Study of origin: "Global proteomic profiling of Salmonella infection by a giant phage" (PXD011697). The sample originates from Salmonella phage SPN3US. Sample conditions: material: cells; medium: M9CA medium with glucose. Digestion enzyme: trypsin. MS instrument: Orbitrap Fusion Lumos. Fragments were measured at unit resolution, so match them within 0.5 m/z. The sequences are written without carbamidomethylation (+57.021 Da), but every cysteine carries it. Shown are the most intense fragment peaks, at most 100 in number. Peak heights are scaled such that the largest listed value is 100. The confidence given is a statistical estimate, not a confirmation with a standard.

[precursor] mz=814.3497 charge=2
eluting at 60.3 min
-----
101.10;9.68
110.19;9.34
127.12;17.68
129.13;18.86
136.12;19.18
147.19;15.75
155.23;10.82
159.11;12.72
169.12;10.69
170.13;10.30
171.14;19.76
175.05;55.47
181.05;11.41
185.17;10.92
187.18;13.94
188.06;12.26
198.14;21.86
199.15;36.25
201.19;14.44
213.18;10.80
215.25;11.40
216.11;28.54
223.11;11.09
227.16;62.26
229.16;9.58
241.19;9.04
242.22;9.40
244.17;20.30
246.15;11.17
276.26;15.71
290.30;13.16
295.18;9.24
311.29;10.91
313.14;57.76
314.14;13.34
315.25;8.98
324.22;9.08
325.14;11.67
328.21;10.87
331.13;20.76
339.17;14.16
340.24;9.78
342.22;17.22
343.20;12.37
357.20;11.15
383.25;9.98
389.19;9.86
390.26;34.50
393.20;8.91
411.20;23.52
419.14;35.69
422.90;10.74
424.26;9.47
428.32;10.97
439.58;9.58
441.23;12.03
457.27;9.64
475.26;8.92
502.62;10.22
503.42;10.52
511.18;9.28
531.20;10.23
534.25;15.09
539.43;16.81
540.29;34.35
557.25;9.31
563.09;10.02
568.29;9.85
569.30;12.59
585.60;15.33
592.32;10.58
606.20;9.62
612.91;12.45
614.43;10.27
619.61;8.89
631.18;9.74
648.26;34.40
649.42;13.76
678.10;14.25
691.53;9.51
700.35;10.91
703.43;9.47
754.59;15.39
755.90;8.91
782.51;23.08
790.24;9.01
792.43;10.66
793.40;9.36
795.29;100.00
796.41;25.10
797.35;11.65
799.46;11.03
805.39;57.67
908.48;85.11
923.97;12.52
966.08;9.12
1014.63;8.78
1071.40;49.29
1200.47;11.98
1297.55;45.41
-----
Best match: QSDPEYIFNDEDR - 99%
Modified residues: none | Mass error: +3.1 ppm | Bonds covered: 10 of 12 | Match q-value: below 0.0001 | Stretches of unproven order: Q1-S2, E11-D12
Peak identities:
101.10: a1
136.12: imm Y
175.05: y1
198.14: b2-H2O
216.11: b2
313.14: b3-H2O
331.13: b3
411.20: b4-NH3
419.14: y3
534.25: y4
557.25: b5
631.18: y5-NH3
648.26: y5
795.29: y6
796.41: y6 isotope
805.39: precursor-H2O 2+
908.48: y7
1071.40: y8
1200.47: y9
1297.55: y10